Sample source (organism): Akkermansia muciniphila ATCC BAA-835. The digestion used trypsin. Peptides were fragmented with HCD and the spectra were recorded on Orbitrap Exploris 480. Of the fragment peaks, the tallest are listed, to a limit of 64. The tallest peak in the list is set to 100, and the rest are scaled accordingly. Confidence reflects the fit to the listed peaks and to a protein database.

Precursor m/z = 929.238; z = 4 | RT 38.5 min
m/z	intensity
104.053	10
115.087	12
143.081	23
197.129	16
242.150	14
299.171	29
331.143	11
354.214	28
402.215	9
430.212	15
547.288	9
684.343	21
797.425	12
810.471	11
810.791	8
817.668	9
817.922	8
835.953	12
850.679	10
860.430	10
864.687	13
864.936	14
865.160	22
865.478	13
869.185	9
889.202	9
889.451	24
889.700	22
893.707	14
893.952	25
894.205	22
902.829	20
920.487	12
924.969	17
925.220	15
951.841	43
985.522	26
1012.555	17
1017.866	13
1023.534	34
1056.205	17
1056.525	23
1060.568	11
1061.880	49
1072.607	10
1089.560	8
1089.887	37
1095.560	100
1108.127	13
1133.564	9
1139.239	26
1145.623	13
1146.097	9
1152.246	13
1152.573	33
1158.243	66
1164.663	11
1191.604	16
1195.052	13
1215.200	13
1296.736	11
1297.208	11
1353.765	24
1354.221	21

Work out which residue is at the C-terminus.
The residue is arginine (R).

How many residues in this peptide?
35 residues in total.

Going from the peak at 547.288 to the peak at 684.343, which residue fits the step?
The gap amounts to 137.055; the matching residue is histidine (H) at residue mass 137.059.

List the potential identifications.
AAVGMTDNTFNYTLAALRLSHIANGVSKLHGEVSR
Probability correct: 0.99

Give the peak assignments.
104.05: imm(M) | 115.09: a(2) | 143.08: b(2) | 242.15: b(3) | 299.17: b(4) | 402.22: a(5) | 430.21: b(5) | 547.29: y(5) | 684.34: y(6) | 797.43: y(7) | 810.47: y(23)^3 | 902.83: y(25)^3 | 924.97: precursor-NH3^4 | 925.22: precursor-NH3^4 M+1 | 951.84: y(26)^3 | 985.52: y(27)^3 | 1012.56: y(9) | 1023.53: y(28)^3 | 1061.88: y(29)^3 | 1072.61: y(20)^2 | 1095.56: y(30)^3 | 1108.13: y(21)^2 | 1139.24: y(31)^3 | 1158.24: y(32)^3 | 1164.66: y(22)^2 | 1215.20: y(23)^2 | 1296.74: y(24)^2 | 1353.77: y(25)^2

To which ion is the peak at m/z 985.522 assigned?
m/z 985.522 represents y(27)^3, namely the last 27 residues (TFNYTLAALRLSHIANGVSKLHGEVSR), charge 3+.

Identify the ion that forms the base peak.
Peak at m/z 1095.560, assigned y(30)^3: the last 30 residues (TDNTFNYTLAALRLSHIANGVSKLHGEVSR), charge 3+.

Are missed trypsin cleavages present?
Count: 2. Location: after R18 and K28.